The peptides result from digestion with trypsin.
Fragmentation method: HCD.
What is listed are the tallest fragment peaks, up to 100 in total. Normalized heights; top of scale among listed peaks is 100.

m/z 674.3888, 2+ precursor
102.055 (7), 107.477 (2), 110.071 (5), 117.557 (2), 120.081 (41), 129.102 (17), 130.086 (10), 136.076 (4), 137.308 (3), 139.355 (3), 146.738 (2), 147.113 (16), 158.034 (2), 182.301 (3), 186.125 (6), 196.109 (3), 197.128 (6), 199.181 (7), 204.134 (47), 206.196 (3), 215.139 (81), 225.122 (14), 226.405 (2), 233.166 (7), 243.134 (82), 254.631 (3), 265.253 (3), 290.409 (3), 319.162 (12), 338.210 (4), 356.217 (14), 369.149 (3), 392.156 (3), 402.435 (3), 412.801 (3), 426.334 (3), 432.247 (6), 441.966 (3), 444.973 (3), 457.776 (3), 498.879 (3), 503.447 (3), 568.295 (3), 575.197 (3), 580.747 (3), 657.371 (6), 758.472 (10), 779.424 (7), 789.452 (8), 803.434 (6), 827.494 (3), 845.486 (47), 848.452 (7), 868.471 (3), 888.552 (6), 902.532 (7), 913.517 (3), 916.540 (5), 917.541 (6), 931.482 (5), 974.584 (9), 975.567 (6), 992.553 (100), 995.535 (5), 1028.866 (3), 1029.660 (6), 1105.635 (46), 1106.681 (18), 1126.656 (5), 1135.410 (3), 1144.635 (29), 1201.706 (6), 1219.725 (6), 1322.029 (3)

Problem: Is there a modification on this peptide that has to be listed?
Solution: None to report.

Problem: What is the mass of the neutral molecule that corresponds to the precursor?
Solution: 1346.763 Da; that is (m/z − 1.00728) times 2.

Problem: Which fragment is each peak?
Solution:
mz,ion
147.11,y1 +K
204.13,y2 +G
319.16,y3 +D
432.25,y4 +L
845.49,y8
992.55,y9 +F
1105.64,y10 +I
243.13,b2 +EL
356.22,b3 +I
1144.64,b10
129.10,y1-H2O
130.09,y1-NH3
186.13,y2-H2O
225.12,b2-H2O
338.21,b3-H2O
102.06,a1
215.14,a2
120.08,imm(F)

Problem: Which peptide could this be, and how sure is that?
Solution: ELIFSARVLDGK
Est. probability: 90%
Other candidates: -